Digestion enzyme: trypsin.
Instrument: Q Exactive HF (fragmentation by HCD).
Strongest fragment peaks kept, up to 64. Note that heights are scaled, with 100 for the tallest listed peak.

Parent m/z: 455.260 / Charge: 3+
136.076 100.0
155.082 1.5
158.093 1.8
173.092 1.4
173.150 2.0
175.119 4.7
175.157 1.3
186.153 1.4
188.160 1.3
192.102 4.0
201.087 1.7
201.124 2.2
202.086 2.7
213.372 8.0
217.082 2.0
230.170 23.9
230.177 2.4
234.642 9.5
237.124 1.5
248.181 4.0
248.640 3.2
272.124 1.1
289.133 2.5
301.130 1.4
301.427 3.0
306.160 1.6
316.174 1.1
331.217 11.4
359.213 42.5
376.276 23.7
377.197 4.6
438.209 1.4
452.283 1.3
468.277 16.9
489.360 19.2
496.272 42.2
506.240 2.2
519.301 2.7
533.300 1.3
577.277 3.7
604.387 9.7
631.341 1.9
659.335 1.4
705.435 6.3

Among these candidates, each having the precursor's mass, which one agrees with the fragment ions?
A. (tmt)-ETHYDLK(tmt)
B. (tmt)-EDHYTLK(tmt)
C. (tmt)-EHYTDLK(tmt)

Answer C: (tmt)-EHYTDLK(tmt). Matched b and y ions: 5 for A, 4 for B and 9 for C.

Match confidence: firm
Peaks accounted for: imm Y = 136.076, b1+ = 359.213, b2+ = 496.272, intact tag = 230.170, y1+ = 376.276, y2+ = 489.360, a2+ = 468.277, a1+ = 331.217, y3+ = 604.387, y4+ = 705.435, b2++ = 248.640, TD internal = 217.082, a3+ = 631.341, b3+ = 659.335, HY internal = 301.130, b5++ = 438.209